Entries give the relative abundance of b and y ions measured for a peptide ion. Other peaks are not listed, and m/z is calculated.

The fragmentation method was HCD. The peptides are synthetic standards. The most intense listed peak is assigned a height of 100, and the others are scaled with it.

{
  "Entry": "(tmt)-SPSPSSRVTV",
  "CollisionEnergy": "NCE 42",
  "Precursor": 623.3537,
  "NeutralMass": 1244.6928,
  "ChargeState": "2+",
  "mass_to_charge": [118.0863,219.1339,317.2022,318.2024,373.2138,414.2550,464.7561,465.2562,474.3035,501.2870,514.2903,561.3355,564.8141,648.3675,685.3718,745.4203,772.4039,832.4523,928.5049,929.5051],
  "h": [3,24,100,10,4,1,49,20,7,72,6,5,14,5,22,22,12,10,1,63],
  "annotation": ["y1","y2","b1","y3","y7(2+)","b2","b7(2+)","y9(2+)","y4","b3","b8(2+)","y5","b9(2+)","y6","b5","y7","b6","y8","b7","y9"]
}

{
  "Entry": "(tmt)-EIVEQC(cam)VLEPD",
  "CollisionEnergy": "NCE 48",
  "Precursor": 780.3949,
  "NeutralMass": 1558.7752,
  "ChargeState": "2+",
  "mass_to_charge": [134.0448,231.0975,359.2128,472.2969,571.3653,700.4079,828.4664,988.4971],
  "h": [6,89,85,100,86,69,31,10],
  "annotation": ["y1","y2","b1","b2","b3","b4","b5","b6"]
}

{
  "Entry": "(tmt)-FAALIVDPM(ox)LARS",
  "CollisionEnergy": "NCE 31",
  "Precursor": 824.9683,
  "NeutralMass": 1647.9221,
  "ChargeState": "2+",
  "mass_to_charge": [377.2386,448.2757,519.3129,632.3969,690.3604,745.4810,772.4470,805.3873,844.5494,904.4557,959.5764,1017.5397,1130.6238,1201.6609,1203.6646,1272.6980],
  "h": [16,12,19,23,98,18,6,2,10,3,100,3,2,2,1,3],
  "annotation": ["b1","b2","b3","b4","y6","b5","b12(2+)","y7","b6","y8","b7","y9","y10","y11","b9","y12"]
}

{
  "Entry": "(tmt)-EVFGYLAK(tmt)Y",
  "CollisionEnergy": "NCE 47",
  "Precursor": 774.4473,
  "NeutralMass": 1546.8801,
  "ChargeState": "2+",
  "mass_to_charge": [359.2128,458.2812,539.3391,605.3496,610.3762,662.3711,723.4603,825.4344,886.5236,938.5185,943.5450,1009.5556,1090.6134],
  "h": [100,39,12,21,11,39,6,19,1,6,3,2,1],
  "annotation": ["b1","b2","y2","b3","y3","b4","y4","b5","y5","b6","y6","b7","y7"]
}

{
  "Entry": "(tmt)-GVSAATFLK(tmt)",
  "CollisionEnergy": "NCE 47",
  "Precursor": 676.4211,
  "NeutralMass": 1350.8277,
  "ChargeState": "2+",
  "mass_to_charge": [287.1917,376.2757,386.2601,473.2921,489.3598,544.3292,615.3663,636.4282,716.4140,737.4759,808.5130,863.4824,879.5501,966.5822,976.5665],
  "h": [100,78,58,69,30,70,57,16,39,9,4,8,3,2,3],
  "annotation": ["b1","y1","b2","b3","y2","b4","b5","y3","b6","y4","y5","b7","y6","y7","b8"]
}

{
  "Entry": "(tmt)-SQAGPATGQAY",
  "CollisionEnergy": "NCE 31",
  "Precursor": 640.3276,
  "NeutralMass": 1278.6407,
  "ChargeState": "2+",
  "mass_to_charge": [182.0812,253.1183,317.2022,381.1768,445.2608,516.2979,539.2460,573.3194,670.3721,707.3359,741.4092,842.4570,899.4784,1027.5370,1098.5741],
  "h": [24,20,3,2,11,25,2,73,4,2,100,41,32,39,5],
  "annotation": ["y1","y2","b1","y3","b2","b3","y5","b4","b5","y7","b6","b7","b8","b9","b10"]
}